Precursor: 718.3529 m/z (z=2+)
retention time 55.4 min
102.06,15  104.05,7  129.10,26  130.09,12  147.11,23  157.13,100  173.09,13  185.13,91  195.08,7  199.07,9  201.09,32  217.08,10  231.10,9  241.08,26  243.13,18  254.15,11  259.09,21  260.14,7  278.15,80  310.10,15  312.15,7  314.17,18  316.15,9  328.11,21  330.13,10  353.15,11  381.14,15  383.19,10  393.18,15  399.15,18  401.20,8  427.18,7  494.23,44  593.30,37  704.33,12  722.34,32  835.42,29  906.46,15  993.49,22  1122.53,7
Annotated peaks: 102.06 (immonium E); 104.05 (immonium M); 129.10 (y1-H2O); 130.09 (y1-NH3); 147.11 (y1); 157.13 (a2); 173.09 (AE-CO internal); 185.13 (b2); 199.07 (ES-H2O internal); 201.09 (AE internal); 217.08 (ES internal); 231.10 (EE-CO internal); 241.08 (EE-H2O internal); 243.13 (LE internal); 259.09 (EE internal); 260.14 (y2-H2O); 278.15 (y2); 314.17 (b3); 316.15 (VTD internal); 330.13 (AEE internal); 393.18 (y3); 401.20 (ESAL internal); 494.23 (y4); 593.30 (y5); 704.33 (y6-H2O); 722.34 (y6); 835.42 (y7); 906.46 (y8); 993.49 (y9); 1122.53 (y10)
Peptide matches:
  LAEESALEVTDMK	very high, 99%
PTMs: none
Elemental formula: C60H102N14O24S
Theoretical neutral mass: 1434.6912 Da
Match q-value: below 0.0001
Source protein: 5'-methylthioadenosine/S-adenosylhomocysteine nucleosidase (mtnN, A0A0B6AI71)
Residues: 128-140
Taxon: Priestia megaterium
Precursor neutral mass: 1434.691 Da
Residues the ladder does not order: L1-A2

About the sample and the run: Material from Priestia megaterium NBRC 15308 = ATCC 14581 was analysed. Recorded for this sample: strain: NBRC 15308 (ATCC 14581). Protease for the digest: trypsin. Tandem mass spectra were obtained on Q Exactive.